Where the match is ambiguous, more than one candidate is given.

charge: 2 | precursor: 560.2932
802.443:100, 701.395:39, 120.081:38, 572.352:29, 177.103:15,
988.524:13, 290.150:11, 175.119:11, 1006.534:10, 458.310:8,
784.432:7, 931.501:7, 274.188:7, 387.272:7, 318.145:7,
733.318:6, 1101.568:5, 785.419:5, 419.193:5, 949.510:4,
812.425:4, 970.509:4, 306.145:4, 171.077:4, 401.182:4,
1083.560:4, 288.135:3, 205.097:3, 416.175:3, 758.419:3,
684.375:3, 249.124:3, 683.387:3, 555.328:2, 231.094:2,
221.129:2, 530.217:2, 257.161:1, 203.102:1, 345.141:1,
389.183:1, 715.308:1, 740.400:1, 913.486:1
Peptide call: (+42.01)-AGFTENALVR
Estimated confidence: confident
Calculated monoisotopic mass: 1118.5720 Da
Intensity explained: 93%
Stretches of unproven order: none
Ion assignments:
802.443:100 = y7, 701.395:39 = y6, 120.081:38 = imm(F), 572.352:29 = y5, 177.103:15 = int. GF-CO,
988.524:13 = y9-H2O, 290.150:11 = a3, 175.119:11 = y1, 1006.534:10 = y9, 458.310:8 = y4,
784.432:7 = y7-H2O, 931.501:7 = y8-H2O, 274.188:7 = y2, 387.272:7 = y3, 318.145:7 = b3,
733.318:6 = b7, 1101.568:5 = unknown, 785.419:5 = y7-NH3, 419.193:5 = b4, 949.510:4 = y8,
812.425:4 = unknown, 970.509:4 = unknown, 306.145:4 = int. GFT, 171.077:4 = b2, 401.182:4 = b4-H2O,
1083.560:4 = unknown, 288.135:3 = int. GFT-H2O, 205.097:3 = int. GF, 416.175:3 = int. TENA, 758.419:3 = unknown,
684.375:3 = y6-NH3, 249.124:3 = int. FT, 683.387:3 = y6-H2O, 555.328:2 = y5-NH3, 231.094:2 = unknown,
221.129:2 = int. FT-CO, 530.217:2 = unknown, 257.161:1 = y2-NH3, 203.102:1 = unknown, 345.141:1 = int. TEN,
389.183:1 = unknown, 715.308:1 = b7-H2O, 740.400:1 = unknown, 913.486:1 = unknown

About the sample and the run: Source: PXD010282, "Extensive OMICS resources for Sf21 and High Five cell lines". Species in the dataset: Spodoptera frugiperda and Trichoplusia ni. Sample details: strain: High Five; material: cells; extract: tryptic peptides, high pH reversed-phase prefractionated; method: MaxQuant Andromeda peak list, HCD FTMS. Enzymatic digestion was performed using trypsin. Peaks come from MaxQuant's processed lists, in which most multiply charged fragments are given as 1+.